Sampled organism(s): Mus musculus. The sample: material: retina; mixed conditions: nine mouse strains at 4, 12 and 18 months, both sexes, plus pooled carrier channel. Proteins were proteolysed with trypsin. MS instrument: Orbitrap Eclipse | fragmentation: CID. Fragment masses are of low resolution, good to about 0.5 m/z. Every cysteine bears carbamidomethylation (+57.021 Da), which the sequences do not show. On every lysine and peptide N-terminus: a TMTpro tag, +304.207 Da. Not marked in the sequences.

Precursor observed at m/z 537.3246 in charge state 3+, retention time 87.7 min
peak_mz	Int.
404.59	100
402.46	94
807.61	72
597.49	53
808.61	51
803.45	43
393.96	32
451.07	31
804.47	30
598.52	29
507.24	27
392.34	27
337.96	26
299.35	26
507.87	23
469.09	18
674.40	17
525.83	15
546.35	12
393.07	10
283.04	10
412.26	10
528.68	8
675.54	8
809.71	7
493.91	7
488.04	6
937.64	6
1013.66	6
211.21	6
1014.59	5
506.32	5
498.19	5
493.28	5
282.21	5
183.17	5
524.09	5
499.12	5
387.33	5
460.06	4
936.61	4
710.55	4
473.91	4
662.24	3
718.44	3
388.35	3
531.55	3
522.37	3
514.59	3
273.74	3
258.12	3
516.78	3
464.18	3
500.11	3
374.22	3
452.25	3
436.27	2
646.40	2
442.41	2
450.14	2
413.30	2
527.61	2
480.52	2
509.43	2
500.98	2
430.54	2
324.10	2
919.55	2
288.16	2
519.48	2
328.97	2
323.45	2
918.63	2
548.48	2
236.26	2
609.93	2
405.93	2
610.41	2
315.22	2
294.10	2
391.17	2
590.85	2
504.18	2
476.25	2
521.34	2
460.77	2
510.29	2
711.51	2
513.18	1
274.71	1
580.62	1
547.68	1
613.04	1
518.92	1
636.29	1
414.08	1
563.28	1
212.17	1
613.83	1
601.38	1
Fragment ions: 387.33 y3 +VLR, 597.49 y5 +PI, 299.35 y5^2, 710.55 y6 +I, 807.61 y7 +P, 404.59 y7^2, 936.61 y8 +E, 469.09 y8^2, 392.34 b1 +S, 546.35 b3 +PG, 674.40 b4 +Q, 337.96 b4^2, 803.45 b5 +E, 402.46 b5^2, 451.07 b6^2 +P, 1013.66 b7 +I, 507.24 b7^2, 718.44 b11^2, 675.54 b4 iso1, 711.51 y6 iso1
Peptide: SPGQEPIPIVLR
How sure: very high, 99%
Modified residues: only the fixed ones; Calculated monoisotopic mass: 1608.9524 Da; Mass error: -0.3 ppm; Bonds covered: 8 of 11; From protein: ARHGAP1 (ARHGAP1, A0A2X0SSA9); Residues: 253-264; Taxon: Mus musculus; Order not fixed by the main ion series: P2-G3, P8-I9, V10-L11